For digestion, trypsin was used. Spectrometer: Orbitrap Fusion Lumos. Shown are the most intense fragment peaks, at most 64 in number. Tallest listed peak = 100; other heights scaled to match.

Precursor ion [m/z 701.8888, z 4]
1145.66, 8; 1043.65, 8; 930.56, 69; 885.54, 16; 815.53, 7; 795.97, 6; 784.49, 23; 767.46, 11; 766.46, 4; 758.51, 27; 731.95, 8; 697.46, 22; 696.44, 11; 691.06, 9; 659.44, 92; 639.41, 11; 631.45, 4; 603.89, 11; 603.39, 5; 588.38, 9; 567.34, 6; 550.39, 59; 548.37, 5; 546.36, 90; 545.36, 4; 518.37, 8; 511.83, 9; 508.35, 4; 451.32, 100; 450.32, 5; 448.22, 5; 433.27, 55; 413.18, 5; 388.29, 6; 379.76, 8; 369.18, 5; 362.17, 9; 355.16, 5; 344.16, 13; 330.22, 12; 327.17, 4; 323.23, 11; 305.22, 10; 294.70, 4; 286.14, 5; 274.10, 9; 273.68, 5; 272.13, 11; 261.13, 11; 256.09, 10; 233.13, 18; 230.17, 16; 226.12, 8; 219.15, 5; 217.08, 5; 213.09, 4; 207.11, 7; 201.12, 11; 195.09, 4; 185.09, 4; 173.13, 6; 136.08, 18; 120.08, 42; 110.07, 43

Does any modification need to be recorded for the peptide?
Yes, it is modified: a TMTpro tag on the N-terminus and a TMTpro tag on K20.

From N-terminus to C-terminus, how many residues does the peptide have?
Length: 20 residues.

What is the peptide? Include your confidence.
(+304.21)-QILVGDIGDTVEDPYTSFVK(+304.21)
Probability correct: 99%

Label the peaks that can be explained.
- y1, 451.32
- y2, 550.39
- y3, 697.46
- y4, 784.49
- y5, 885.54
- y7, 1145.66
- b1, 433.27
- b2, 546.36
- b3, 659.44
- b4, 758.51
- b5, 815.53
- b6, 930.56
- b7, 1043.65
- y4-NH3, 767.46
- a2, 518.37
- a3, 631.45
- internal TV-CO, 173.13
- internal DP-CO, 185.09
- internal TV, 201.12
- internal DP, 213.09
- internal DT, 217.08
- internal PY-CO, 233.13
- internal GDT-H2O, 256.09
- internal PY, 261.13
- internal VGD, 272.13
- internal GDT, 274.10
- internal GDI, 286.14
- internal PYT-H2O, 344.16
- internal PYT, 362.17
- imm F, 120.08
- imm Y, 136.08
- cleaved tag, 305.22